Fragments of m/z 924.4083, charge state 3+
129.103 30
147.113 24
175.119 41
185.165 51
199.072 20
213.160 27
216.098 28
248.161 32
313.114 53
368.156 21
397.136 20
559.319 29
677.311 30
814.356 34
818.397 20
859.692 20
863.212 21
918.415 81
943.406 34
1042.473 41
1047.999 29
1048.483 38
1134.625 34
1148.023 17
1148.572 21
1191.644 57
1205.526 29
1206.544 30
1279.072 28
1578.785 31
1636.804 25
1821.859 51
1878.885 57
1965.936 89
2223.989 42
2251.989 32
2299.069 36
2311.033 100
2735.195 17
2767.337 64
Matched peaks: 175.119 [y1+], 559.319 [y5+], 1191.644 [y10+], 1578.785 [y14+], 818.397 [y15++], 1821.859 [y17+], 1878.885 [y18+], 1965.936 [y19+], 1047.999 [y20++], 2223.989 [y21+], 2311.033 [y22+], 216.098 [b2+], 199.072 [b2-NH3+], 313.114 [b3-NH3+], 918.415 [precursor-H2O+++]
Top candidate: QSNMSEESGGEGGDTNPLEH(+57.02)VGVVER
Confidence: 35%
Next best: none
Precursor neutral mass: 2770.203 Da

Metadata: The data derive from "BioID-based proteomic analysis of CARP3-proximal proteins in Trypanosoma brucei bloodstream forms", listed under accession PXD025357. The sample analysed here came from Trypanosoma brucei. Recorded for this sample: material: cells; time: bloodstream form. The digestion used trypsin. The peptides were measured on Q Exactive. Note that fragments of known charge are reported as if singly charged.